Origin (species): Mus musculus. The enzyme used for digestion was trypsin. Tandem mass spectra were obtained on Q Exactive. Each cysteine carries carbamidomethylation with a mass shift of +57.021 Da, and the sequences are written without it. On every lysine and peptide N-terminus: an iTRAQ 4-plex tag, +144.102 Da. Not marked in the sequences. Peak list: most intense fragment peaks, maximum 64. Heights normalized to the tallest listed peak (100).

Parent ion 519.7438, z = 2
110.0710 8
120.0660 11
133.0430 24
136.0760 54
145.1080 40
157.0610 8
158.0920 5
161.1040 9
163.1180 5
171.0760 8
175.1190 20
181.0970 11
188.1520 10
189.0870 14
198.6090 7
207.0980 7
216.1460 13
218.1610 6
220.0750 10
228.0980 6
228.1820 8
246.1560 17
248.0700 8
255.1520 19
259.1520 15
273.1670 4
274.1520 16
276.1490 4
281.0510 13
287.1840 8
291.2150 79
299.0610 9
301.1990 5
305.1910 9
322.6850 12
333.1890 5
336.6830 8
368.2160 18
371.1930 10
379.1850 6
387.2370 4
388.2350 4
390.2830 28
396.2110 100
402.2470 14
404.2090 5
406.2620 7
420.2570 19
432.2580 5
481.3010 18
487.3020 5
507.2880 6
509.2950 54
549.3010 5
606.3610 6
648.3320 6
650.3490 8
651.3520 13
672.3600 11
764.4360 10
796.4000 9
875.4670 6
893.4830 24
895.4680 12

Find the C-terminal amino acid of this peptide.
Threonine, T.

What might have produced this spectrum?
NHLYCST
ID confidence: 98%
Close rivals: none

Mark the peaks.
110.0710 = imm(H); 120.0660 = y1; 133.0430 = imm(C(cam)); 136.0760 = imm(Y); 145.1080 = cleaved tag; 189.0870 = y2-H2O; 207.0980 = y2; 259.1520 = b1; 336.6830 = b4++; 368.2160 = a2; 379.1850 = b2-NH3; 396.2110 = b2; 481.3010 = a3; 509.2950 = b3; 672.3600 = b4

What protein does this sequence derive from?
Beta-1,4 N-acetylgalactosaminyltransferase 2 (B4galnt2, Q09199), residues 504 to 510.